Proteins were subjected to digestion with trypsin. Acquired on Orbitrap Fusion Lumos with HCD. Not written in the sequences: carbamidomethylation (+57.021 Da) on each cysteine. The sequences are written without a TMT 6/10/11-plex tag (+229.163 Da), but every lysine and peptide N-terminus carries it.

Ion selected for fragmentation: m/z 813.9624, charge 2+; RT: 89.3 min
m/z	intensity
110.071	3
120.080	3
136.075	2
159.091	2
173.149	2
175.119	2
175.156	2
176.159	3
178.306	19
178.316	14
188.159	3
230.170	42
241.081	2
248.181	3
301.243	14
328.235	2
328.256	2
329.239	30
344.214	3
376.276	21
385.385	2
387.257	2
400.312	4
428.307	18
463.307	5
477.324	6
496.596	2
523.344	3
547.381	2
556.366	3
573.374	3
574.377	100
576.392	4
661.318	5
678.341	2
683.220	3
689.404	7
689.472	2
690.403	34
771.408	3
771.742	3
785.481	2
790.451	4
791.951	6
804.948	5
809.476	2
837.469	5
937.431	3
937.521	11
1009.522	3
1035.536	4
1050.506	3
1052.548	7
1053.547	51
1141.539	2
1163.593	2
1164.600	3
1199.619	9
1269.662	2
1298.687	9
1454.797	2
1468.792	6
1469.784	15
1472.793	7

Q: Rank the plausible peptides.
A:
- VVFDFTDPTK	confident

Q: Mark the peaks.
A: [(376.276, "y1"), (477.324, "y2"), (574.377, "y3"), (689.404, "y4"), (790.451, "y5"), (937.521, "y6"), (1052.548, "y7"), (1199.619, "y8"), (1298.687, "y9"), (329.239, "b1"), (428.307, "b2"), (690.403, "b4"), (837.469, "b5"), (1053.547, "b7"), (556.366, "y3-H2O"), (1035.536, "b7-H2O"), (301.243, "a1"), (400.312, "a2"), (547.381, "a3"), (809.476, "a5"), (120.080, "imm(F)"), (230.170, "whole tag")]
Likely interfering peptide: NAMDEFLISK [z=2] - y2 463.307, y3 576.392, b4 661.318, y4 689.472, b6 937.431, b8 1163.593